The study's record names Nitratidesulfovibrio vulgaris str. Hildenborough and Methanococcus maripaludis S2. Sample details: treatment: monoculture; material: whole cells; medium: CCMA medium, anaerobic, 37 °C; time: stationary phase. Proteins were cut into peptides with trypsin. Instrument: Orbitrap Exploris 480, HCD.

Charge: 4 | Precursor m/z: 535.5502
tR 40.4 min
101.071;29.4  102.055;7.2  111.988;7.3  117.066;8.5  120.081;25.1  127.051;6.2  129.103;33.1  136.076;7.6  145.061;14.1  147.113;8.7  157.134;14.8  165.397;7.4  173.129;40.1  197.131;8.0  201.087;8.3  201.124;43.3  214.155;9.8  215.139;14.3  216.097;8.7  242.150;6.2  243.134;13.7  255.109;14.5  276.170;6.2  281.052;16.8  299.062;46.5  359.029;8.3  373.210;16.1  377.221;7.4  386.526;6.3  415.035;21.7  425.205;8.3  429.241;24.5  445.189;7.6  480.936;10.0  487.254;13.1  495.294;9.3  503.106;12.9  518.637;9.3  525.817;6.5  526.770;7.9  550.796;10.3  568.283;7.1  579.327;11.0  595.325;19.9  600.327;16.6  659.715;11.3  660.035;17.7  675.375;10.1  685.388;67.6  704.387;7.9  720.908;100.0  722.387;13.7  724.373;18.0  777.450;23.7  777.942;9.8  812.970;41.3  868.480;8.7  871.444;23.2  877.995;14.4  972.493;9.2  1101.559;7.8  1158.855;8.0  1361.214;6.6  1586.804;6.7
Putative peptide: GSQLEAIAGLVKDLEKNPEK, 99%
PTMs: none
Theoretical neutral mass: 2138.1583 Da
Mass error: +6.3 ppm
Explained intensity: 44%
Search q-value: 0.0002
Protein's organism: Methanococcus maripaludis
Stretches of unproven order: G1-S2, Q3-E5, G9-V11, L14-K16, P18-E19
Assignments: 101.071 [imm. Q], 102.055 [imm. E], 117.066 [a2], 127.051 [b2-H2O], 129.103 [y1-H2O], 145.061 [b2], 147.113 [y1], 242.150 [internal-IAG], 255.109 [b3-H2O], 373.210 [y3], 429.241 [y7(2+)], 480.936 [y13(3+)], 487.254 [y4], 518.637 [y14(3+)], 550.796 [y9(2+)], 685.388 [y12(2+)], 720.908 [y13(2+)], 777.450 [y14(2+)], 812.970 [y15(2+)], 868.480 [y16-H2O(2+)], 972.493 [y8]